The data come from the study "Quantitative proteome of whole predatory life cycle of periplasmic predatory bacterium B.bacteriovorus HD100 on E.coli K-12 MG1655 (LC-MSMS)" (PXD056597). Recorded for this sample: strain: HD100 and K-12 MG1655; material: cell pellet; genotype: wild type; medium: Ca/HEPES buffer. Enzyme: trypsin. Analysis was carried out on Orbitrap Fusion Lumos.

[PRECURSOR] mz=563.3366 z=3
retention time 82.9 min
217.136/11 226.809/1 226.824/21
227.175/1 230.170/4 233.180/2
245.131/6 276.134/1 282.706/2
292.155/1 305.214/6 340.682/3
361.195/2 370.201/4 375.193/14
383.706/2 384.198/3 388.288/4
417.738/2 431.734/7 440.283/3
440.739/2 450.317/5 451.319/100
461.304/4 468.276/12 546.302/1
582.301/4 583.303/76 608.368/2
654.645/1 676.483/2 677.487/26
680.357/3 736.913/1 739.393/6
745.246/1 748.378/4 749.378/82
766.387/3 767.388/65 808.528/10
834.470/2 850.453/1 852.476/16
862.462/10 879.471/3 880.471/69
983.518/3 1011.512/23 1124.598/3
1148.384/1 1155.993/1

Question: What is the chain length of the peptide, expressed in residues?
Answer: The peptide has 9 residues.

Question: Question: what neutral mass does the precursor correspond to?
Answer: First m/z − 1.00728, then × 3: 1686.988 Da.

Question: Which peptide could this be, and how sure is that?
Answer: [TMTpro]-YDPSLMLIK[TMTpro]
Match probability: 99%

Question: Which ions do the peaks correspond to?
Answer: 217.136: int. LM-28 | 227.175: int. LI | 245.131: int. LM | 282.706: y2^2+ | 305.214: intact tag | 440.283: a1 | 451.319: y1 | 468.276: b1 | 583.303: b2 | 677.487: y3 | 680.357: b3 | 739.393: a4 | 749.378: b4-18 | 767.388: b4 | 808.528: y4 | 852.476: a5 | 862.462: b5-18 | 880.471: b5 | 983.518: a6 | 1011.512: b6 | 1124.598: b7